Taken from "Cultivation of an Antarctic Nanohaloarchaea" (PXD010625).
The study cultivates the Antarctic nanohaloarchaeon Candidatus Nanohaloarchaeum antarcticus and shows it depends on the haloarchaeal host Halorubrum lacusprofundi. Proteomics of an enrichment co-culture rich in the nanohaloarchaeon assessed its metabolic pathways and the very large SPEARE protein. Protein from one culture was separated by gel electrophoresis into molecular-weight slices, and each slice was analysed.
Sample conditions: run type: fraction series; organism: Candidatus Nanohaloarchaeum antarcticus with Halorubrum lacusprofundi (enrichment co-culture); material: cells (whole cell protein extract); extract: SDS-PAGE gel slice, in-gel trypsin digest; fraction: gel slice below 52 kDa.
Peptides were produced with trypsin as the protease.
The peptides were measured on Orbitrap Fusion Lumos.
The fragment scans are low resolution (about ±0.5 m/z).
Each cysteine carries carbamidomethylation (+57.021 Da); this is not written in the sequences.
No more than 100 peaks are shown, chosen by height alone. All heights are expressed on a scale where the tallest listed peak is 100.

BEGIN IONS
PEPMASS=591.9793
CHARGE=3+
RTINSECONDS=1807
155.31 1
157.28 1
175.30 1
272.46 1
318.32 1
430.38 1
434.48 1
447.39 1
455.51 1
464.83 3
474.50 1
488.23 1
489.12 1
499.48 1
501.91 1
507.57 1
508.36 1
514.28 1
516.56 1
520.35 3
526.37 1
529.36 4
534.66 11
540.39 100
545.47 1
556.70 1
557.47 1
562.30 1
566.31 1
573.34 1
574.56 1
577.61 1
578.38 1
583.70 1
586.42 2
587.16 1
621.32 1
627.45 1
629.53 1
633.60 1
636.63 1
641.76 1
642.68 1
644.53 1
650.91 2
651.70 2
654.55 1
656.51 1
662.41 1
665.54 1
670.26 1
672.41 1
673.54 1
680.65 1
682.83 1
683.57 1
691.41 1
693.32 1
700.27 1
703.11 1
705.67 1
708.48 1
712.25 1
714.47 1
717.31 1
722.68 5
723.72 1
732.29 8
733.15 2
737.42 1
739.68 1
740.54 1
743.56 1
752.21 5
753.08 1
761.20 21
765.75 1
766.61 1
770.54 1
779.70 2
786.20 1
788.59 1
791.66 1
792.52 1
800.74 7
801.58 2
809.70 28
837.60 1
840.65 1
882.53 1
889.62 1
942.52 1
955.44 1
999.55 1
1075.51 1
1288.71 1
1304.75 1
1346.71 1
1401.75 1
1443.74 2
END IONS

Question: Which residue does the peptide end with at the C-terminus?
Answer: Residue: arginine (R).

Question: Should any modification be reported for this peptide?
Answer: No modifications to list.

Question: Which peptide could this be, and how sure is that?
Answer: GVPGYEDEVREIVRR (99%)

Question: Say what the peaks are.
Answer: 540.39 [y13³⁺], 722.68 [b13²⁺], 732.29 [y11²⁺], 761.20 [y12²⁺], 809.70 [y13²⁺]

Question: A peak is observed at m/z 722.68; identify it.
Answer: m/z 722.68 is labelled b13²⁺, which refers to the first 13 residues (GVPGYEDEVREIV), charge 2+.